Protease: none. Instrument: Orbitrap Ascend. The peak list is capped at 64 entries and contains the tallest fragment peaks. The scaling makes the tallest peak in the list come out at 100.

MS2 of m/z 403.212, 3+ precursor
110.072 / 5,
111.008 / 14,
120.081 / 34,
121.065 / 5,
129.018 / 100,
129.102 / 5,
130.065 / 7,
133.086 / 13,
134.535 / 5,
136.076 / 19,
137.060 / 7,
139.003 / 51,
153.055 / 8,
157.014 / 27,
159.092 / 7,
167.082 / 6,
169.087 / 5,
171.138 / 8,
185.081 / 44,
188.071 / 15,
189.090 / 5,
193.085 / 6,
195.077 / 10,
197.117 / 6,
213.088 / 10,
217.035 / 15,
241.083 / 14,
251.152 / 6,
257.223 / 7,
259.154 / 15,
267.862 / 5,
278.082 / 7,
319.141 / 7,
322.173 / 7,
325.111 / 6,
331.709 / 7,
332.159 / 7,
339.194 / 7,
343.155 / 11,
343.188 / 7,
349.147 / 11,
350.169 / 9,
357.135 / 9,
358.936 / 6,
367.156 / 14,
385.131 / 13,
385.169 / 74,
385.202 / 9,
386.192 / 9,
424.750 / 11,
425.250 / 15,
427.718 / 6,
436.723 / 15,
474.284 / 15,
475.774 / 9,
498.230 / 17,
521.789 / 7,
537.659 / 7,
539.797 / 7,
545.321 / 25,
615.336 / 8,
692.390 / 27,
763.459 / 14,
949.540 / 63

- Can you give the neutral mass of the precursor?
  Computed: 1206.614 Da. Method: (m/z − 1.00728) × 3.

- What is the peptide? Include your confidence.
  EETRFARLW (firm)

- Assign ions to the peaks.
  120.081: imm. F | 159.092: imm. W | 241.083: b2-H2O | 332.159: b5 2+ | 424.750: y6 2+ | 436.723: b7-H2O 2+ | 474.284: y3 | 498.230: b4-H2O | 539.797: y8 2+ | 545.321: y4 | 692.390: y5 | 949.540: y7

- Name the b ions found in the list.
  b5.

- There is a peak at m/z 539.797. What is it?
  The peak at m/z 539.797 is y8 2+: the last 8 residues (ETRFARLW), charge 2+.

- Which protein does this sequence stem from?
  Frizzled-2 (FZD2, Q14332), residues 239 to 247.

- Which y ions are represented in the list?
  y3, y4, y5, y6, y7 and y8.